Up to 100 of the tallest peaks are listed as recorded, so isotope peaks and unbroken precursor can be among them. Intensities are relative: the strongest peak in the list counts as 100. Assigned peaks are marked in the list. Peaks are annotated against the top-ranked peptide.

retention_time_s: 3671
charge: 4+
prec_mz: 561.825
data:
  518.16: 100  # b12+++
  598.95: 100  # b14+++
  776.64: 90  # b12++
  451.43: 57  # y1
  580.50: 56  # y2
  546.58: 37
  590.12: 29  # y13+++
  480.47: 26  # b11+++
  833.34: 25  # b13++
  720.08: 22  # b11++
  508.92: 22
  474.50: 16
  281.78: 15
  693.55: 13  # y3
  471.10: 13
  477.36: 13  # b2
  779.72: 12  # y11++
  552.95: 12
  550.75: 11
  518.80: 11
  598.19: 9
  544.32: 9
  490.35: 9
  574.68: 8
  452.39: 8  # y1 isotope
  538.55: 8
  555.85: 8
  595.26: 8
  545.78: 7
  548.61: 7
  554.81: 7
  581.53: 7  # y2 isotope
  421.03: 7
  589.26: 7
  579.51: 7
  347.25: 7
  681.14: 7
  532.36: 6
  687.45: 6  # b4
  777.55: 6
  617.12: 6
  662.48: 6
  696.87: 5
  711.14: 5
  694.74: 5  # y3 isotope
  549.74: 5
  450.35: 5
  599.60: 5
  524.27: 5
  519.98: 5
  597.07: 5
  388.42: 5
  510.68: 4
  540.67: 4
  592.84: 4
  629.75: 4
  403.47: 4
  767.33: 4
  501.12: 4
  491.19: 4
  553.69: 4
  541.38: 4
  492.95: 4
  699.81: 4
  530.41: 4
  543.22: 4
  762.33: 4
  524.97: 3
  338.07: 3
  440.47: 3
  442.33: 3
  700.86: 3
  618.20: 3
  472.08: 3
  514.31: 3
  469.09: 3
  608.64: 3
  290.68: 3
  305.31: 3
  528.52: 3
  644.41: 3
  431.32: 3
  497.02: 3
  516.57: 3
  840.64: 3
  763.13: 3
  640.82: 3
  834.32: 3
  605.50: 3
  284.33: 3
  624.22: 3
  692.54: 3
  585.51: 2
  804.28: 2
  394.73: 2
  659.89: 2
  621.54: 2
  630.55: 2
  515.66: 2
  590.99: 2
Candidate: [TMTpro]-GDPIGGHIHSYLLEK[TMTpro] (prob. 0.95)
Modifications: a TMTpro tag on the N-terminus and a TMTpro tag on K15; Chemical formula: C90[13C]14H164N22[15N]4O28; Bonds covered: 6 of 14; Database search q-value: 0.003; Source protein: Unconventional myosin-Ig (MYO1G, B0I1T2); Species: Homo sapiens; Observed mass: 2243.271 Da

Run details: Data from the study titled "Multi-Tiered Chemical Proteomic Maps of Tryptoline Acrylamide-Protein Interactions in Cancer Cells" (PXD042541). Organism: Homo sapiens. The sample: strain: Ramos; material: cells. Cleaved with trypsin. For these spectra the fragmentation method was CID. MS2 resolution: low (0.5 m/z tolerance).